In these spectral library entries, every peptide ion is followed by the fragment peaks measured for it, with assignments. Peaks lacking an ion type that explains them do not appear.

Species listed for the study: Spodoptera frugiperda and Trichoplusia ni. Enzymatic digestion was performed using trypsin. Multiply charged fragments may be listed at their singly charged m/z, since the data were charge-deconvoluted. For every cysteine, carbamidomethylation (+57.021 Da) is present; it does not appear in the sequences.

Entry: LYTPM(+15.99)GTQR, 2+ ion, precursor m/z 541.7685
136.076 ... 881 imm Y,
175.119 ... 139 y1,
249.160 ... 759 a2,
277.155 ... 342 b2,
378.203 ... 44 b3,
403.696 ... 35 y7^2+,
461.247 ... 263 y4,
544.284 ... 178 y5-CH4SO,
608.282 ... 141 y5,
641.336 ... 999 y6-CH4SO,
687.324 ... 33 y6-H2O,
705.335 ... 901 y6,
742.384 ... 348 y7-CH4SO,
762.351 ... 33 b7-H2O,
788.373 ... 53 y7-H2O,
806.382 ... 127 y7,
905.447 ... 82 y8-CH4SO
Confidence: 99%

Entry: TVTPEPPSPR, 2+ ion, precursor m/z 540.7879
171.113 ... 57 internal-TP-CO,
173.129 ... 486 a2,
175.119 ... 148 y1,
181.097 ... 37 internal-TP-H2O,
199.108 ... 160 internal-TP,
201.123 ... 349 b2,
209.091 ... 25 internal-PE-H2O,
227.103 ... 138 internal-PE,
272.172 ... 78 y2,
302.172 ... 57 b3,
310.140 ... 33 internal-TPE-H2O,
328.149 ... 36 internal-TPE,
456.258 ... 85 y4,
536.284 ... 48 y5-NH3,
553.310 ... 999 y5,
682.353 ... 52 y6,
779.405 ... 337 y7,
880.453 ... 154 y8
Confidence: 99%